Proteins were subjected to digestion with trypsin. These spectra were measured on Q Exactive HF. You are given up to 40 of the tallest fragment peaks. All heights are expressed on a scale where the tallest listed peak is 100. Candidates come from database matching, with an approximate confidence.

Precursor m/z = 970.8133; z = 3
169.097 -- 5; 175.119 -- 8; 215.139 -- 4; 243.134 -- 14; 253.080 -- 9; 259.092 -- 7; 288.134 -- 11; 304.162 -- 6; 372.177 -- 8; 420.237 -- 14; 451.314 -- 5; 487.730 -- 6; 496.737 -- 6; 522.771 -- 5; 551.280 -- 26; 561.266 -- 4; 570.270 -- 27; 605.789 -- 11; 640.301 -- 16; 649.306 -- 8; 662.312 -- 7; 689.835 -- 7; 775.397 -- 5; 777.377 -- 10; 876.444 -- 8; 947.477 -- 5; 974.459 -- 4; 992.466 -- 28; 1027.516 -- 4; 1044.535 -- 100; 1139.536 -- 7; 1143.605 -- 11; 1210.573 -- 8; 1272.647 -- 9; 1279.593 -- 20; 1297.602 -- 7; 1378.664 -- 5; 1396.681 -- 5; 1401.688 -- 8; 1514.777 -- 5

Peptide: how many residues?
Length: 23 residues.

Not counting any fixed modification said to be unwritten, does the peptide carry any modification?
Yes, it has an iTRAQ 8-plex tag on the N-terminus.

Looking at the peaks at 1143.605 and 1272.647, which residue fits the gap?
It works out to 129.042, which fits glutamate (E) (residue mass 129.043).

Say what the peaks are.
| m/z | ion |
|---|---|
| 169.097 | internal PA |
| 175.119 | y1 |
| 215.139 | internal TL |
| 243.134 | internal LE |
| 259.092 | internal EE |
| 304.162 | y2 |
| 372.177 | internal LEE |
| 420.237 | b1 |
| 522.771 | y9^2 |
| 551.280 | b2 |
| 561.266 | y4 |
| 662.312 | y5 |
| 775.397 | y6 |
| 777.377 | b4 |
| 876.444 | y7 |
| 947.477 | y8 |
| 974.459 | b6-18 |
| 992.466 | b6 |
| 1027.516 | y9-17 |
| 1044.535 | y9 |
| 1139.536 | b7 |
| 1143.605 | y10 |
| 1210.573 | b8 |
| 1272.647 | y11 |
| 1279.593 | b9-18 |
| 1297.602 | b9 |
| 1378.664 | b10-18 |
| 1396.681 | b10 |
| 1401.688 | y12 |
| 1514.777 | y13 |

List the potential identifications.
#1 (+304.21)-DMPESQFASVLEEVPATLTQEER, almost certain, 99%

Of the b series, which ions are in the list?
b1, b2, b4, b6, b7, b8, b9 and b10.

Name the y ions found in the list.
y1, y2, y4, y5, y6, y7, y8, y9, y10, y11, y12 and y13.

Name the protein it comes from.
Putative bifunctional purine biosynthesis protein PURH (C7M84_005296, A0A423TI33), residues 136 to 158.